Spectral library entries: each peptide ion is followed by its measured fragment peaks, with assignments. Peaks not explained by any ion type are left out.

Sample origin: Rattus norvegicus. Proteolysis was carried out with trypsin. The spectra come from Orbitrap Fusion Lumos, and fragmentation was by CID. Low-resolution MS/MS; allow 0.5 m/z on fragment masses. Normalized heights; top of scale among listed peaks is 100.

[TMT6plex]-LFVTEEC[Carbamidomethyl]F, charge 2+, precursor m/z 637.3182
    m/z 308.1, h 9, ann y2-H2O+
    m/z 326.1, h 41, ann y2+
    m/z 343.1, h 9, ann b1+
    m/z 455.1, h 21, ann y3+
    m/z 490.2, h 15, ann b2+
    m/z 589.4, h 57, ann b3+
    m/z 628.3, h 61, ann precursor-H2O++
    m/z 685.2, h 34, ann y5+
    m/z 690.4, h 30, ann b4+
    m/z 819.5, h 49, ann b5+
    m/z 948.5, h 100, ann b6+
    m/z 1108.6, h 38, ann b7+
Match confidence: 99%